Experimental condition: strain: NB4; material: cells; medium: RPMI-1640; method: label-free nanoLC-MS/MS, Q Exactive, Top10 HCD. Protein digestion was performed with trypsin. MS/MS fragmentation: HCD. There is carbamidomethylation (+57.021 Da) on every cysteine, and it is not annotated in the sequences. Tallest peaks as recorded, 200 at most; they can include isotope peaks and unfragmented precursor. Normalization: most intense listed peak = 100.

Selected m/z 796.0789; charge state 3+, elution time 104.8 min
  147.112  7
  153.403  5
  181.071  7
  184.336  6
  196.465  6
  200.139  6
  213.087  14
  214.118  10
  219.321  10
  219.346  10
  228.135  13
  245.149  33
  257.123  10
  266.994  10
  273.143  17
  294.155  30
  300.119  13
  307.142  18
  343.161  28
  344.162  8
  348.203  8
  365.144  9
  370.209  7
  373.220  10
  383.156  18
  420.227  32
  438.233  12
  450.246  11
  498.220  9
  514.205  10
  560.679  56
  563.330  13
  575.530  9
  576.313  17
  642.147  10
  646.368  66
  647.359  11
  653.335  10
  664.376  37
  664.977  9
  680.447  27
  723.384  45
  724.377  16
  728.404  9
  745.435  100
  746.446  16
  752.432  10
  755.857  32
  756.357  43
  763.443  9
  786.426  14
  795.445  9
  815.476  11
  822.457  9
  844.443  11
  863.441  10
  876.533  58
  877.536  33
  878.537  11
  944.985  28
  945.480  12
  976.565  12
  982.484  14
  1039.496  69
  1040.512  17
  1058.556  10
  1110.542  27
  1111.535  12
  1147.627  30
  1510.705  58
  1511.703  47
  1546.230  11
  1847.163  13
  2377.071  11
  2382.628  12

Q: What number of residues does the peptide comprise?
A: Length: 22 residues.

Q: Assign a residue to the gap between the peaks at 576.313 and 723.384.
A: The step is 147.071; phenylalanine (F) has residue mass 147.068 and matches it.

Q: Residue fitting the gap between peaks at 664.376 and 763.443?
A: The spacing of 99.067 matches valine (V), whose residue mass is 99.068.

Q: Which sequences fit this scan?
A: [Carbamyl]-HLVGLTVIPDSTAGCVFGVICK - very high, 99%

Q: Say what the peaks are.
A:
147.112 → y1
307.142 → y2
420.227 → y3
576.313 → y5
723.384 → y6
822.457 → y7
982.484 → y8
1039.496 → y9
1110.542 → y10
1510.705 → y14
755.857 → y14(2+)
181.071 → b1
294.155 → b2
450.246 → b4
563.330 → b5
664.376 → b6
763.443 → b7
876.533 → b8
646.368 → b6-18
745.435 → b7-18
373.220 → b7-18(2+)
213.087 → PD internal
300.119 → PDS internal
756.357 → y14(2+)+i
877.536 → b8+i
878.537 → b8+2i
1511.703 → y14+i

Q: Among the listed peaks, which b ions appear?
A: b1, b2, b4, b5, b6, b7 and b8.